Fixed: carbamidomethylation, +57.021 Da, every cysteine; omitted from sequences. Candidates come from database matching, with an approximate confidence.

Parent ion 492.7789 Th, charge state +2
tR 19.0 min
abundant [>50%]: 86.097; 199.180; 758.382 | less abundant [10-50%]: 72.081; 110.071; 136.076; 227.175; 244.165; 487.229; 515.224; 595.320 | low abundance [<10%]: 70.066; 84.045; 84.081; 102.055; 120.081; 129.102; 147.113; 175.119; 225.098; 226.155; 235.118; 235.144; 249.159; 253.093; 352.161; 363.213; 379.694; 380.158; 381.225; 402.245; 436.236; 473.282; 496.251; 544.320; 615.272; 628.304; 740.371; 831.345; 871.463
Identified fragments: 70.07: imm. P, 72.08: imm. V, 84.08: imm. K-NH3, 86.10: imm. L/I, 110.07: imm. H, 129.10: y1-H2O, 136.08: imm. Y, 147.11: y1, 199.18: a2, 225.10: internal-DH-CO, 226.16: y2-H2O, 227.18: b2, 235.12: internal-HP, 244.17: y2, 253.09: internal-DH, 352.16: internal-VDH, 363.21: y3-H2O, 379.69: y6++, 381.23: y3, 436.24: y7++, 496.25: y4, 515.22: internal-YVDH, 595.32: y5, 740.37: y6-H2O, 758.38: y6, 871.46: y7
Plausible peptides:
* LLYVDHPK (confidence 0.99)
Formula: C47H73N11O12; Calculated mass: 983.5440 Da; Error: -0.8 ppm; Backbone bonds with an ion: 7 of 7; Species: Nezara viridula; Precursor neutral mass: 983.543 Da; Order not fixed by the main ion series: none

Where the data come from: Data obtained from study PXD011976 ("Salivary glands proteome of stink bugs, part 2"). Material from Nezara viridula was analysed. Sample details: material: salivary glands; sex and stage: mature female; extract: soluble protein extract, trypsin digest. Digestion: trypsin. The spectra were recorded on Q Exactive Plus.